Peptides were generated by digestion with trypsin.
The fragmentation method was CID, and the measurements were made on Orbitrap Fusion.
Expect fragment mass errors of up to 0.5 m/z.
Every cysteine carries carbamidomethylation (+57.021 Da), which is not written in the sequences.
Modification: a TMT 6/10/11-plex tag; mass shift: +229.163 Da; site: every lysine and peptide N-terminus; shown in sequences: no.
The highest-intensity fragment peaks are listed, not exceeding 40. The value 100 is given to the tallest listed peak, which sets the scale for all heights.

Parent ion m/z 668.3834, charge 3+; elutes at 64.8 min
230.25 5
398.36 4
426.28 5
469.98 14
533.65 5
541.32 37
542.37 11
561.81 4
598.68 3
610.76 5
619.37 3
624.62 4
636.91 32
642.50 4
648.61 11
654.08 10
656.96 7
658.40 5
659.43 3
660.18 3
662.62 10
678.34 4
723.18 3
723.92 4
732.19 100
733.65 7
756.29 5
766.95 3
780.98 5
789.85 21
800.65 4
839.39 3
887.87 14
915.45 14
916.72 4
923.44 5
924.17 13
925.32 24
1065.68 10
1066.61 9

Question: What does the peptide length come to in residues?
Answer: Residues: 16.

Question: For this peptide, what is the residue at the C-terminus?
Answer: That is arginine (R).

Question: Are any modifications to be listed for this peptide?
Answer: No reportable modification.

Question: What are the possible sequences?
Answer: PVDGALRPLVHSQTQR [99%]

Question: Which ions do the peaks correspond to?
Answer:
- y5, 619.37
- y6, 756.29
- y9, 1065.68
- y13^2+, 732.19
- y14^2+, 789.85
- b2, 426.28
- b3, 541.32
- b7^2+, 469.98
- b10^2+, 624.62
- b13^2+, 800.65
- b15^2+, 915.45
- a2, 398.36
- precursor-H2O^3+, 662.62
- b3 isotope, 542.37
- y9 isotope, 1066.61

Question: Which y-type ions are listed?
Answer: y5, y6, y9, y13 and y14.